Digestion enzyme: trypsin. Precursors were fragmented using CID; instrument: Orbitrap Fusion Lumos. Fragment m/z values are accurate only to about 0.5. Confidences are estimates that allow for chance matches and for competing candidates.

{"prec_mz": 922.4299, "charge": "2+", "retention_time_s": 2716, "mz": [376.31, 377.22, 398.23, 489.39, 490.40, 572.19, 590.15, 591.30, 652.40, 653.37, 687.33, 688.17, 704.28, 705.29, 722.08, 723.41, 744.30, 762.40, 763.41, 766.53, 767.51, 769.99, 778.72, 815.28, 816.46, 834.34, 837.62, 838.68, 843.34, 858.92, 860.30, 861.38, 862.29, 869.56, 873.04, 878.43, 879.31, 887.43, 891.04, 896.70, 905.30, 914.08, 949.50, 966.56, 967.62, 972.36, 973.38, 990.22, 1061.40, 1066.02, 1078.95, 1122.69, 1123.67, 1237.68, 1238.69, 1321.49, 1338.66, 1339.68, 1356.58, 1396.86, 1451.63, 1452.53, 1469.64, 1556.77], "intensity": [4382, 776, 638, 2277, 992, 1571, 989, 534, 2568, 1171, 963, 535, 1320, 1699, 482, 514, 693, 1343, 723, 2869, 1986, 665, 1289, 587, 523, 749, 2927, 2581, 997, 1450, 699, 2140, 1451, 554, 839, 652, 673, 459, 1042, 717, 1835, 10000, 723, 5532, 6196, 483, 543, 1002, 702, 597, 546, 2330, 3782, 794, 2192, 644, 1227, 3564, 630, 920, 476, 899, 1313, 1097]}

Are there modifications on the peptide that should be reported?
Yes, this peptide carries carbamidomethylation on C2, carbamidomethylation on C3 and a TMT 6/10/11-plex tag on K14.

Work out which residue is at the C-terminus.
Lysine, i.e. K.

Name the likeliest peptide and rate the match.
QC[+57.0215]C[+57.0215]GTDGVEANYIK[+229.1629] (confidence 99%)

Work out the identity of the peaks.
{"376.31": "y(1)", "377.22": "y(1) 13C", "489.39": "y(2)", "490.40": "y(2) 13C", "590.15": "b(5)-NH3", "652.40": "y(3)", "653.37": "y(3) 13C", "704.28": "b(6)-H2O", "705.29": "b(6)-NH3", "766.53": "y(4)", "778.72": "y(12)++", "837.62": "y(5)", "860.30": "b(8)-H2O", "861.38": "b(8)-NH3", "862.29": "b(8)-NH3 13C", "878.43": "b(8)", "949.50": "y(6)-NH3", "966.56": "y(6)", "1061.40": "b(10)-NH3", "1122.69": "y(8)", "1237.68": "y(9)", "1338.66": "y(10)", "1451.63": "b(13)-NH3"}

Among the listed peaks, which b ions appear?
b8.

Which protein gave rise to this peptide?
Splicing factor 3B subunit 1 (SF3B1, O75533), residues 794 to 807.

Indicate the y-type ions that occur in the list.
y1, y2, y3, y4, y5, y6, y8, y9, y10 and y12.